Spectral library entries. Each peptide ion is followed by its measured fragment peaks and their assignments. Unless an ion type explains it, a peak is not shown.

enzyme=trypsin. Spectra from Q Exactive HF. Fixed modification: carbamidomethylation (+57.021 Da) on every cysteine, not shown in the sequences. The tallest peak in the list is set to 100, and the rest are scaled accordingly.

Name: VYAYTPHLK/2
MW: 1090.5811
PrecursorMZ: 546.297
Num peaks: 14
235.118 38 internal PH
235.143 100 a2
251.149 8 internal HL
260.197 5 y2
263.138 33 b2
334.175 3 b3
348.202 4 internal PHL
397.255 14 y3
476.297 3 y4-H2O
494.307 69 y4
595.354 13 y5
758.416 27 y6
829.452 57 y7
992.520 13 y8
Posterior probability: 99%

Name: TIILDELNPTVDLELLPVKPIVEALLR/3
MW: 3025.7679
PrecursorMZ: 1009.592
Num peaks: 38
175.119 6 y1
187.144 55 a2
197.128 6 b2-H2O
199.180 8 internal II-CO
215.139 63 b2
227.175 8 internal II
228.134 4 internal LN
229.118 7 internal LD
243.134 5 internal EL
245.076 7 internal DE
310.212 7 b3-H2O
328.222 30 b3
342.203 10 y6-NH3^2+
358.161 16 internal LDE
413.202 15 internal PTVD
441.307 4 b4
471.244 14 internal ILDE
472.325 5 y4
526.291 5 internal PTVDL
538.321 3 b5-H2O
556.333 6 b5
655.329 9 internal PTVDLE
667.364 7 b6-H2O
685.381 8 b6
910.568 19 y8
1038.670 2 y9
1058.141 25 y19^2+
1058.642 38 y19^2+ isotope
1115.165 13 y20^2+
1171.712 4 y21^2+
1234.786 100 y11
1236.232 4 y22^2+
1293.743 7 y23^2+
1347.865 18 y12
1460.968 14 y13
1590.004 10 y14
1703.087 4 y15
1818.098 9 y16
Posterior probability: 99%

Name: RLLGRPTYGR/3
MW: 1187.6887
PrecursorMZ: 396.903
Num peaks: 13
171.114 13 internal LG
175.119 26 y1
232.142 15 y2
297.156 20 y5^2+
298.704 34 b5^2+
383.279 21 b3
391.227 24 prec-NH3^3+
395.202 22 y3
440.299 23 b4
460.264 28 y8^2+
496.254 18 y4
516.802 100 y9^2+
593.307 89 y5
Posterior probability: 99%

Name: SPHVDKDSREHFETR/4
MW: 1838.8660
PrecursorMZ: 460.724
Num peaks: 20
157.097 22 a2
175.118 16 y1
185.092 38 b2
209.139 41 internal HV-CO
235.118 17 internal PH
237.134 45 internal HV
276.166 100 y2
276.640 10 y4^2+
304.139 19 b3-H2O
352.160 12 internal HVD
354.509 59 y8^3+
405.209 60 y3
506.909 16 y12^3+
531.259 70 y8^2+
552.279 65 y4
552.604 15 y13^3+
588.773 45 y9^2+
710.338 36 y11^2+
710.840 41 y11^2+ isotope
759.867 17 y12^2+
Posterior probability: 99%

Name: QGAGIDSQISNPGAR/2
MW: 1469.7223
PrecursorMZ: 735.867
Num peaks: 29
168.076 11 b2-H2O
171.112 16 internal GI
175.118 10 y1
186.087 18 b2
239.112 4 b3-H2O
240.097 23 b3-NH3
257.124 23 b3
269.124 9 internal NPG
286.139 8 internal GID
296.133 17 b4-H2O
297.118 30 b4-NH3
314.145 9 b4
383.204 18 y4-NH3
400.230 76 y4
410.202 27 b5-NH3
514.269 9 y5
524.245 25 b6-H2O
525.230 9 b6-NH3
601.304 80 y6
714.385 58 y7
726.859 40 prec-H2O^2+
842.445 22 y8
929.476 70 y9
1026.492 7 y10-H2O
1027.482 8 y10-NH3
1044.503 100 y10
1157.579 22 y11
1214.615 37 y12
1285.649 10 y13
Posterior probability: 99%